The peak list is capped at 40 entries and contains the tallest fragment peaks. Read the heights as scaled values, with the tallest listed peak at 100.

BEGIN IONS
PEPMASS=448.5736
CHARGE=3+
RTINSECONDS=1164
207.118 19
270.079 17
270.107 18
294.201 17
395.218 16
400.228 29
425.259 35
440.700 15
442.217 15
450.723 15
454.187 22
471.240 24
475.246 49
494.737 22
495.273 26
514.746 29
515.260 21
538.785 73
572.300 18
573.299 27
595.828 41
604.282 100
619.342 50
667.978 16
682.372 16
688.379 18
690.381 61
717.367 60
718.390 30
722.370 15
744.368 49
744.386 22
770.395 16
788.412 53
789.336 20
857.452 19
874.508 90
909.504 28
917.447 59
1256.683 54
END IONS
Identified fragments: 425.26: y3 | 495.27: y8++ | 538.79: y9++ | 619.34: y4 | 690.38: y5 | 874.51: y7
Candidate: GPISDALAH(cam)HLR, probability 0.85 / other, probability 0.15
Chemical formula: C58H94N20O17 | Mass error: -8.6 ppm | Intensity explained: 25% | Cleavages seen: 6 of 11 | Protein's organism: Mus musculus | Residues the ladder does not order: G1-I3, A6-L7, H10-R12

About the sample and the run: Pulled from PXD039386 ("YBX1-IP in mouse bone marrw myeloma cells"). Species: Mus musculus. Experimental condition: material: bone marrow myeloma cells; treatment: immunoprecipitation with anti-YBX1 antibody; extract: YBX1 immunoprecipitate, in-gel trypsin digest. Proteolytic enzyme: trypsin. Fragmentation was carried out by CID, with Q Exactive HF as the instrument.